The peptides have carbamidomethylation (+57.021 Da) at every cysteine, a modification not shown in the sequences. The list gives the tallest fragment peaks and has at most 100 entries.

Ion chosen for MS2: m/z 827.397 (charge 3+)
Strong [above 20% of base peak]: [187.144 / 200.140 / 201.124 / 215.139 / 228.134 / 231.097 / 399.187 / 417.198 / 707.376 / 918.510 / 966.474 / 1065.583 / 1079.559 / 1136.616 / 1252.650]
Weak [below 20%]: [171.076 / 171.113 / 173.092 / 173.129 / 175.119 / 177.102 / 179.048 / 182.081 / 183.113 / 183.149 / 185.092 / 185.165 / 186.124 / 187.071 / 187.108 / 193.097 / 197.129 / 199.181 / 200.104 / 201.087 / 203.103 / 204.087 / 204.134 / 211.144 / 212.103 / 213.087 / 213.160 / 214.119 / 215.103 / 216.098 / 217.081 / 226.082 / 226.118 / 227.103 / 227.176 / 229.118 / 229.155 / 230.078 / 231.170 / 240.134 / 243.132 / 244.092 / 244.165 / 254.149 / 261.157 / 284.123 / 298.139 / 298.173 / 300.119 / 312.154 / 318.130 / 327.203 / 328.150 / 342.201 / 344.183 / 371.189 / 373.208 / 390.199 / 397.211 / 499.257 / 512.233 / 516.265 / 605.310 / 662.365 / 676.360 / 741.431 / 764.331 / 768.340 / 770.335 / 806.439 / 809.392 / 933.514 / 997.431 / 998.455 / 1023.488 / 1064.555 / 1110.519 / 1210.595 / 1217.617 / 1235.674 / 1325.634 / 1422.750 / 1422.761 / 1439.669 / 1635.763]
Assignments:
185.092 b2-H2O
203.103 b2
244.165 y4^2
300.119 b3-H2O
318.130 b3
399.187 b4-H2O
417.198 b4
516.265 b5
1023.488 y19-NH3^2
1217.617 y11
Top hit: TTDVVVAGEFDQGSDEENVQVLK picked at isotope +1
Probability correct: 0.25
Lower-ranked matches: TTDVVVAGEFDQ(deam)GSDEENVQVLK, 0.10; other, 0.65

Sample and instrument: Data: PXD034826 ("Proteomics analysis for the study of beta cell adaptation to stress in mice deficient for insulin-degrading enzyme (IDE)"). The sample was prepared from Mus musculus. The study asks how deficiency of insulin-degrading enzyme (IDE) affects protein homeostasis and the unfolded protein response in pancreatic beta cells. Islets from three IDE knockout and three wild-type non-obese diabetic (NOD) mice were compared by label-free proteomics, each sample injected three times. Sample details: strain: NOD; material: pancreatic islets. enzyme=trypsin. Mass spectrometer: timsTOF. The peak lists were processed by MaxQuant, which moves fragments of known charge to their 1+ m/z.